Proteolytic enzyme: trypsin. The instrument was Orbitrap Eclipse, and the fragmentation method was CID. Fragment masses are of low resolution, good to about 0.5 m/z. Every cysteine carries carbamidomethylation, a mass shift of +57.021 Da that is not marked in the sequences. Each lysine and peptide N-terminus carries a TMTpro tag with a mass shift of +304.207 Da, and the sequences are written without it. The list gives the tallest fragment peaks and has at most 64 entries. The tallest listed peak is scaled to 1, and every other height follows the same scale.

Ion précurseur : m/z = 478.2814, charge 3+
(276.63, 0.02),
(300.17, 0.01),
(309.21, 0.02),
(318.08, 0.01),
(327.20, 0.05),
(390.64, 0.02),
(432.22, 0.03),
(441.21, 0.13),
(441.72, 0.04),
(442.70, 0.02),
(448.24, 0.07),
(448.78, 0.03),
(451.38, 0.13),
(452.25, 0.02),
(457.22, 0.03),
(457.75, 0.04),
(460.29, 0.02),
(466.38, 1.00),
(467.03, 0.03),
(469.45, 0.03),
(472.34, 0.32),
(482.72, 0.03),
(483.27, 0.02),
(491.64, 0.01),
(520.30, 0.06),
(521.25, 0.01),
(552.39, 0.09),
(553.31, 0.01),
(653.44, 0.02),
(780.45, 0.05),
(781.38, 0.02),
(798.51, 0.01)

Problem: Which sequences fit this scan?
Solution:
#1 GGTPYTTK (confidence 0.99)

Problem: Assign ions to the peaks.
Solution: 309.21: b4²⁺; 327.20: y3²⁺; 390.64: b5²⁺; 432.22: b6-H2O²⁺; 441.21: b6²⁺; 448.24: y5-H2O²⁺; 451.38: y1; 452.25: y1 iso1; 457.75: y5²⁺; 472.34: parent-H2O³⁺; 520.30: b3; 521.25: b3 iso1; 552.39: y2; 553.31: y2 iso1; 653.44: y3; 780.45: b5; 781.38: b5 iso1

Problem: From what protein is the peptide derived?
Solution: TolB protein (KY5_0227c, A0A291Q171), residues 1029 to 1036.

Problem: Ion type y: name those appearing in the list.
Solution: y1, y2, y3 and y5.

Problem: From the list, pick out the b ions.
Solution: b3, b4, b5 and b6.

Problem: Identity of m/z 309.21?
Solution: It is b4²⁺ at m/z 309.21: the first 4 residues (GGTP), charge 2+.